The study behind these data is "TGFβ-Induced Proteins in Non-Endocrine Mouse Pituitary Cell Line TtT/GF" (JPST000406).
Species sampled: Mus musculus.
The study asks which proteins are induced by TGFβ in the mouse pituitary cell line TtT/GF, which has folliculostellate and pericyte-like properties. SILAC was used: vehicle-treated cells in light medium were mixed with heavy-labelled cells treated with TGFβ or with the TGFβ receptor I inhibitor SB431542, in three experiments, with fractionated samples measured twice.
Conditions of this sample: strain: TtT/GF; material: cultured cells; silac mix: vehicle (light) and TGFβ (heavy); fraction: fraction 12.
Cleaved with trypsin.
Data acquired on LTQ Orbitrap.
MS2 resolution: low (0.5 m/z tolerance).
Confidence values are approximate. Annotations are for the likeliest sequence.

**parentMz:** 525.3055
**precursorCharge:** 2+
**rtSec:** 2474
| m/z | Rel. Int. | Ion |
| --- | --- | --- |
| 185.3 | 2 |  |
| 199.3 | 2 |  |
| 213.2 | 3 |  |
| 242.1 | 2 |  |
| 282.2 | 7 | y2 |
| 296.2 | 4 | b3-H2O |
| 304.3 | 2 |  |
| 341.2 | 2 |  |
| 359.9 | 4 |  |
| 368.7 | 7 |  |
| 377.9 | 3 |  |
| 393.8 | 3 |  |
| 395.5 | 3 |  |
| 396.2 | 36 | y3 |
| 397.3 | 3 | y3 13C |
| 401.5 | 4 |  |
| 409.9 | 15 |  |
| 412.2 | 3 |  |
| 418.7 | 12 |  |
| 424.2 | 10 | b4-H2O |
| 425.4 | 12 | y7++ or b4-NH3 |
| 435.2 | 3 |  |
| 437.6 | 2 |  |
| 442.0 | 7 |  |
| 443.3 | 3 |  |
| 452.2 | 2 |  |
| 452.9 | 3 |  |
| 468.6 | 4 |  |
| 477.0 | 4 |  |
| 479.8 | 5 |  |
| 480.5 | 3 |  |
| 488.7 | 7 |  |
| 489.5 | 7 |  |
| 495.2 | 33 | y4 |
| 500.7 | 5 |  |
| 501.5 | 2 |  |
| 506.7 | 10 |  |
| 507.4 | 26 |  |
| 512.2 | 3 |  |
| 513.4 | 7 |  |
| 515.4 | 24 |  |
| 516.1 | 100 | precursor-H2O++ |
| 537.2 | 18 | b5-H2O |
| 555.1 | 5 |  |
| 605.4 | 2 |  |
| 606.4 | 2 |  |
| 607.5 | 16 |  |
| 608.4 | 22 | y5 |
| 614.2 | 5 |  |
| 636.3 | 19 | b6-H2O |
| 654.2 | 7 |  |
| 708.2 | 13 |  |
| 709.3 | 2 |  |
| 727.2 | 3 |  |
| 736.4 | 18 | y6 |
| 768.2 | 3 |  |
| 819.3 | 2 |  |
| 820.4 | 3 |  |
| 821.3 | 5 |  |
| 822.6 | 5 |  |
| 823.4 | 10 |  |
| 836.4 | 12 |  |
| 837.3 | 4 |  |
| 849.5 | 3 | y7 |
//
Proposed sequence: EAIQLVNTR(+6.02), 99%
PTMs: a heavy SILAC label on R9
Matched intensity: 49%
Bonds covered: 6 of 8
Source protein: Delta-1-pyrroline-5-carboxylate synthase (Aldh18a1, Q9Z110)
Position in protein: 531-539
Measured neutral mass: 1048.596 Da